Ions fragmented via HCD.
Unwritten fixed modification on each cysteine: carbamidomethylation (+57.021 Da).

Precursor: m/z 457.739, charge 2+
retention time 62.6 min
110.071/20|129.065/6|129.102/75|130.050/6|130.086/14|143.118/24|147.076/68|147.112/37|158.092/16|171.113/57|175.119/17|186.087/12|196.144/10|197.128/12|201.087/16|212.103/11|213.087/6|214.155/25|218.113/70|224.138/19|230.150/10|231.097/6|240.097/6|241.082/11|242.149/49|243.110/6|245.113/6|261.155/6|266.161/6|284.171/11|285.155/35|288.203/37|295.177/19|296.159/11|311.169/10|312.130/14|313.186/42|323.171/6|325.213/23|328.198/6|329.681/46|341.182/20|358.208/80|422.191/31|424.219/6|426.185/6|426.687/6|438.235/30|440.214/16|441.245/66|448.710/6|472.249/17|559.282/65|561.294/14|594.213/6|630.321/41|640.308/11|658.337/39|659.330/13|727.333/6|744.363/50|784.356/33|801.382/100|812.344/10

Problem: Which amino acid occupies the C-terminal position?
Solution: Residue: lysine (K).

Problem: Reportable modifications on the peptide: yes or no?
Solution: No, nothing to report.

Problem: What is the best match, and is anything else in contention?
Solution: LGNASNPNK
Certainty: very high, 99%

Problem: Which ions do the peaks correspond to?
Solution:
129.102: y(1)-H2O
130.086: y(1)-NH3
143.118: a(2)
147.112: y(1)
171.113: b(2)
243.110: int(GNA)
261.155: y(2)
285.155: b(3)
341.182: y(3)-NH3
358.208: y(3)
472.249: y(4)
559.282: y(5)
630.321: y(6)
727.333: y(7)-NH3
744.363: y(7)
784.356: y(8)-NH3
801.382: y(8)